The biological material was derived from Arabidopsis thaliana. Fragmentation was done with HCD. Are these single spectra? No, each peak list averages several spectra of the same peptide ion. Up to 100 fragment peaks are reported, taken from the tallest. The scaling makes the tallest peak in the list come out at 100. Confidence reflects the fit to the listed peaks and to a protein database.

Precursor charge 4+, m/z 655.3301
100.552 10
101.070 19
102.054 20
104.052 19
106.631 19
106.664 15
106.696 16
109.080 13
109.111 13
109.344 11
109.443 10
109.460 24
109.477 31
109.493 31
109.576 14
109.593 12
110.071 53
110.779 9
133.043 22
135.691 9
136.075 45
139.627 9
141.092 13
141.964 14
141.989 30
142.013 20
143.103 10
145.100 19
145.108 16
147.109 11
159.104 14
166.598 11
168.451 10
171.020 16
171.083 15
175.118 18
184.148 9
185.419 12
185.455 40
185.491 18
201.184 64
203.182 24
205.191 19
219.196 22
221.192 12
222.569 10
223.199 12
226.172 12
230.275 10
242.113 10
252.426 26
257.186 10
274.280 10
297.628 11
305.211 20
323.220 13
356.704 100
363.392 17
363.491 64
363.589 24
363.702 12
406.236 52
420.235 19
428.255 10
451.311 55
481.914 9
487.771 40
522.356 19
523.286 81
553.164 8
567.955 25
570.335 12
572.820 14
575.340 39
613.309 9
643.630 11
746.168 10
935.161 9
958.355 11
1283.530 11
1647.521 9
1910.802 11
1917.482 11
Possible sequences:
1. [iTRAQ8plex]-AGAAHVYAVEC[Carbamidomethyl]SQMADMAK[iTRAQ8plex], confident
PTMs: an iTRAQ 8-plex tag on the N-terminus, carbamidomethylation on C11 and an iTRAQ 8-plex tag on K19 | Theoretical neutral mass: 2617.2912 Da | Protein: Protein arginine N-methyltransferase 1.1 (PRMT11, Q9SU94) | Position in protein: 128-146 | Organism: Arabidopsis thaliana | Stretches of unproven order: A1-A4, E10-M14, A15-M17
Fragment ions: y(1) +K[iTRAQ8plex] 451.311; y(2) +A 522.356; y(5)^2 +ADM 420.235; b(4) 575.340; b(5)^2 +H 356.704; b(6)^2 +V 406.236; b(7)^2 +Y 487.771; b(8)^2 +A 523.286; b(9)^2 +V 572.820; imm. Q 101.070; imm. E 102.054; imm. M 104.052; imm. H 110.071; imm. C(cam) 133.043; imm. Y 136.075; intact tag 305.211